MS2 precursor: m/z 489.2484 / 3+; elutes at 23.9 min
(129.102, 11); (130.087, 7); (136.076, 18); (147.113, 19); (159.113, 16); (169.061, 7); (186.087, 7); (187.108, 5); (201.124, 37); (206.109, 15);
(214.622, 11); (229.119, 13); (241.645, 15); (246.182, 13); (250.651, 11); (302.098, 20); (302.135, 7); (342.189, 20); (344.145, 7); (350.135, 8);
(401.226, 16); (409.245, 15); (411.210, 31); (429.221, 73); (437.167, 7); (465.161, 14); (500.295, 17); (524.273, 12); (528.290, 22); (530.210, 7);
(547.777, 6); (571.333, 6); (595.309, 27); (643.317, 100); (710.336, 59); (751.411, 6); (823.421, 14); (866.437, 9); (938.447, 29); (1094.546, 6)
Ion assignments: 147.113 y1 +K, 246.182 y2 +V, 409.245 y3 +Y, 524.273 y4 +D, 595.309 y5 +A, 710.336 y6 +D, 823.421 y7 +I, 938.447 y8 +D, 342.189 b3 +RGQ, 429.221 b4 +S, 528.290 b5 +V, 643.317 b6 +D, 129.102 y1-18, 130.087 y1-17, 411.210 b4-18, 206.109 b4-18^2, 401.226 a4, 500.295 a5, 159.113 SV-28 internal, 186.087 GQ internal, 187.108 SV internal, 201.124 DI-28 internal, 229.119 DI internal, 302.098 DAD internal, 302.135 SVD internal, 344.145 DID internal, 350.135 ADY internal, 465.161 DADY internal, 136.076 immonium Y
Proposed peptides:
- RGQSVDIDADYVK [confident, 99%]
Modified residues: none
Elemental formula: C62H100N18O23
Share of listed intensity explained: 88%
Cleavages seen: 10 of 12
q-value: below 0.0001

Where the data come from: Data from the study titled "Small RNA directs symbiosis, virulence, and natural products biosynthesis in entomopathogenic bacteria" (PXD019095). Sampled organism(s): Photorhabdus laumondii. Proteolysis: trypsin. The peptides were measured on Q Exactive.